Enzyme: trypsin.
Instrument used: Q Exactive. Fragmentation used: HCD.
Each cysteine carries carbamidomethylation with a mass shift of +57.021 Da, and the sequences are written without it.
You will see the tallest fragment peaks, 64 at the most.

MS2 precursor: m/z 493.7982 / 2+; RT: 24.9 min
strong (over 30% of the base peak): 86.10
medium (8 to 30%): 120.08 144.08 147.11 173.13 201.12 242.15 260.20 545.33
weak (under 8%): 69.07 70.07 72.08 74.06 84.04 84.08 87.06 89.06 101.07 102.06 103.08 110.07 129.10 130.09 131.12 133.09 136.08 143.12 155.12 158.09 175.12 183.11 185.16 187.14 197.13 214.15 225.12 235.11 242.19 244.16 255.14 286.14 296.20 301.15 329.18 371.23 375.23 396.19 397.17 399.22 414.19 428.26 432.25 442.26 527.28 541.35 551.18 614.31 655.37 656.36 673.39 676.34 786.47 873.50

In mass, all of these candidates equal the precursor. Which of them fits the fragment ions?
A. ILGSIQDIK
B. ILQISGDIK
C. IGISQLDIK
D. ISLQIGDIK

Best fit: D
The b and y ions that match come to 5 for A, 5 for B, 5 for C and 10 for D.

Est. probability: 99%
Explained peaks: 86.10 imm. L/I; 173.13 a_2; 260.20 y_2; 201.12 b_2; 545.33 y_5; 147.11 y_1; 242.15 int. LQ; 129.10 y_1-H2O; 101.07 imm. Q; 873.50 y_8; 432.25 y_4; 84.08 imm. K-NH3; 656.36 y_6-NH3; 329.18 int. SLQ; 786.47 y_7; 130.09 y_1-NH3; 286.14 int. IGD; 673.39 y_6; 84.04 imm. Q-NH3; 296.20 b_3-H2O; 183.11 b_2-H2O; 414.19 int. QIGD; 655.37 y_6-H2O; 375.23 y_3; 214.15 int. LQ-CO; 242.19 y_2-H2O; 442.26 b_4; 399.22 int. IGDI